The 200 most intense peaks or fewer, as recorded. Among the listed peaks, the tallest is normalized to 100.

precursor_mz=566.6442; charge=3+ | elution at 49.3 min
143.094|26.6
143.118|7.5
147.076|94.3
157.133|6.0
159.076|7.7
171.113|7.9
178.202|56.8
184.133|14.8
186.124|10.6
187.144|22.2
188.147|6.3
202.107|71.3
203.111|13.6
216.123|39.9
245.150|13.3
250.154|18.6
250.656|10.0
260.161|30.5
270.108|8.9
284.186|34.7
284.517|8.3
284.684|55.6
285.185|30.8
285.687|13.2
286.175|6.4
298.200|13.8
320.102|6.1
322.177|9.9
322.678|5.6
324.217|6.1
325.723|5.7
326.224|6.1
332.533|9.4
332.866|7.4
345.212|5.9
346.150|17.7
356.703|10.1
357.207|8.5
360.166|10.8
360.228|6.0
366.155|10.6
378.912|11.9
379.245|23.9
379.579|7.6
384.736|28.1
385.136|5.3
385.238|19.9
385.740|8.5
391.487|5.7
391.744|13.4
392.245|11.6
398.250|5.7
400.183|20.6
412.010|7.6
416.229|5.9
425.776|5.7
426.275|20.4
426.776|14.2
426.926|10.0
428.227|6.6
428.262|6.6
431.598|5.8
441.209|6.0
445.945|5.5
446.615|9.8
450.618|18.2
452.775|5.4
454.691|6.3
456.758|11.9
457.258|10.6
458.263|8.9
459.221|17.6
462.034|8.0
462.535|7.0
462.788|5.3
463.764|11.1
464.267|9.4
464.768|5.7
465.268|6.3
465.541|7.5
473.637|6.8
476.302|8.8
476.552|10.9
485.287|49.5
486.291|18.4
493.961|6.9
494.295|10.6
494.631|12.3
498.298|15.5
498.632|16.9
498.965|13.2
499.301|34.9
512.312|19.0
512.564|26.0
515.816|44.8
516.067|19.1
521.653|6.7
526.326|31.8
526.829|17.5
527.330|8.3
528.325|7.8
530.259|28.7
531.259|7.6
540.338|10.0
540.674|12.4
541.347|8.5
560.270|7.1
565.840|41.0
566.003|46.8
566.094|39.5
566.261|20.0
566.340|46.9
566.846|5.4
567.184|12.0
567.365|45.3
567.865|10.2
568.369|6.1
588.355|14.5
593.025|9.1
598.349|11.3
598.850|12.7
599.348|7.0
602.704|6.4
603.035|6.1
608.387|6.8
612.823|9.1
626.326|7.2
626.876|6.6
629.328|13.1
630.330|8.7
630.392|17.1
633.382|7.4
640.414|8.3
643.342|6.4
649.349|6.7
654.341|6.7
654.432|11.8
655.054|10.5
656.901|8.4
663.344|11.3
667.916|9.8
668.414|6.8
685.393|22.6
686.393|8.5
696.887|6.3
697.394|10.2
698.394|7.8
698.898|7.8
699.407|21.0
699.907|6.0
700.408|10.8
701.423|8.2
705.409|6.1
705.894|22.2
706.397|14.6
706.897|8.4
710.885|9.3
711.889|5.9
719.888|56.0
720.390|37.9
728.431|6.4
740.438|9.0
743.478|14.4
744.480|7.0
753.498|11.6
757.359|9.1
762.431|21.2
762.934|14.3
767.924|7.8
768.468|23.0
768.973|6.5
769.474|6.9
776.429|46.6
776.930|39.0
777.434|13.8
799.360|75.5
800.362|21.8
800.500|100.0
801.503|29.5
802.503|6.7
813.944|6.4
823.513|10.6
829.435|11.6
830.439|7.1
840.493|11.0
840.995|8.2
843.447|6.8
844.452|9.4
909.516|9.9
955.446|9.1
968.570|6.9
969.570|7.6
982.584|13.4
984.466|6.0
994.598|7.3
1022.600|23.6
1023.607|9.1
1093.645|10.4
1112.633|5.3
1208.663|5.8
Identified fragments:
mz,ion
147.076,y1+
159.076,b2+
260.161,y2+
270.108,int PGD
391.744,y7-H2O++
392.245,y7-H2O++ M+1
400.183,b9++
428.262,int GLRT
441.209,b5-H2O+
459.221,b5+
530.259,b6+
531.259,b6+ M+1
612.823,b13++
630.392,y5+
654.341,b14-H2O++
663.344,b14++
710.885,b15-H2O++
719.888,b15++
720.390,b15++ M+1
743.478,y6+
744.480,y6+ M+1
776.429,b16++
776.930,b16++ M+1
777.434,b16++ M+2
799.360,b9+
800.362,b9+ M+1
800.500,y7+
801.503,y7+ M+1
802.503,y7+ M+2
813.944,y16++
955.446,b11+
Candidate sequences:
1) ASGKDAPGDVGLRTLLQ, probability 99%
Mods: none | Mass error: -0.0 ppm | Intensity explained: 25% | Bond coverage: 12 of 16 | Residues whose order the peaks leave open: G3-D5, P7-D9

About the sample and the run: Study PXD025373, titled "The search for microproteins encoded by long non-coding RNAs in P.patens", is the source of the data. Organism of origin: Physcomitrium patens. Peptidomic mass spectrometry of the moss Physcomitrella patens was used to validate translation of small open reading frames predicted in long non-coding RNAs. Sample conditions: material: gametophore; extract: endogenous peptides. Take into account that no protease digestion was applied to these peptides. Which instrument and fragmentation? Q Exactive HF and HCD.